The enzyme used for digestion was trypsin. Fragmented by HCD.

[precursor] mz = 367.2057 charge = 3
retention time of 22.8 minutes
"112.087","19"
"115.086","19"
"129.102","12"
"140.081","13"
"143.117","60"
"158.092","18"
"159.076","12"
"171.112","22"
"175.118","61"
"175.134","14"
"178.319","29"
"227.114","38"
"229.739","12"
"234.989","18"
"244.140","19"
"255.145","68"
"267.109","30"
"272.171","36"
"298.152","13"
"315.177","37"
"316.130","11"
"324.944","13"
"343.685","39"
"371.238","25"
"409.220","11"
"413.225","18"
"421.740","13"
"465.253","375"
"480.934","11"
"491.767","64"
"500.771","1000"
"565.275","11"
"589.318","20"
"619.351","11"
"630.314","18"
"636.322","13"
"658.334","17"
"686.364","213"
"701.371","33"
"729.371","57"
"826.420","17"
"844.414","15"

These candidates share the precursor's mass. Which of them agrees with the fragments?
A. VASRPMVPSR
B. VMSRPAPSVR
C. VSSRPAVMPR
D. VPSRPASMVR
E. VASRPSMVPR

E; VASRPSMVPR. Number of matched b and y ions: 8 for A, 3 for B, 3 for C, 3 for D and 11 for E.

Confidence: 99%
Ions assigned:
112.087 imm(R-NH3)
143.117 a2
158.092 y1-NH3
159.076 int AS
171.112 b2
175.118 y1
244.140 int SR
255.145 y2-NH3
272.171 y2
315.177 int ASR
316.130 int PSM
343.685 y6^2+
371.238 y3
413.225 y7-NH3^2+
421.740 y7^2+
465.253 y8^2+
491.767 y9-H2O^2+
500.771 y9^2+
589.318 y5
686.364 y6
701.371 a7
729.371 b7